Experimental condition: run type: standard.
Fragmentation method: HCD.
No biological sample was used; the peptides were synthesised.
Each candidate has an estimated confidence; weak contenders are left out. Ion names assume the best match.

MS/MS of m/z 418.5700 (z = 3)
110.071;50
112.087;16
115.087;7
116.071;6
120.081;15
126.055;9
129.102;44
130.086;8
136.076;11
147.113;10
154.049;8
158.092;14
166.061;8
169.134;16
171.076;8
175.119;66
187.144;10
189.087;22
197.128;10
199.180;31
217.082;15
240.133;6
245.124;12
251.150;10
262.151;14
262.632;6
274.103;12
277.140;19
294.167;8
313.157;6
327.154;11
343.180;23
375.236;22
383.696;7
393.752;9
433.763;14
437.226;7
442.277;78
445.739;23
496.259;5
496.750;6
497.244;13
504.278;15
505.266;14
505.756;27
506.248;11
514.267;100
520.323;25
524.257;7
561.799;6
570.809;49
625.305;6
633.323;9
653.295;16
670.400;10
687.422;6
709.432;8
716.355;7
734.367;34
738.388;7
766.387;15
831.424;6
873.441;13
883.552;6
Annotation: 175.12 is y1 +R, 262.15 is y2 +S, 375.24 is y3 +L, 504.28 is y4 +E, 633.32 is y5 +E, 734.37 is y6 +T, 445.74 is y7^2 +R, 514.27 is y8^2 +H, 343.18 is y8^3, 570.81 is y9^2 +L, 158.09 is y1-17, 245.12 is y2-17, 716.36 is y6-18, 873.44 is y7-17, 437.23 is y7-17^2, 505.27 is y8-18^2, 505.76 is y8-17^2, 561.80 is y9-18^2, 199.18 is a2, 251.15 is int. LH, 294.17 is int. HR, 524.26 is int. HRTE, 110.07 is immonium H, 112.09 is immonium R-17
What it could be:
  LLHRTEELSR | 99%
PTMs: none
Molecular formula: C53H92N18O17
Bonds covered: 9 of 9
Precursor neutral mass: 1252.688 Da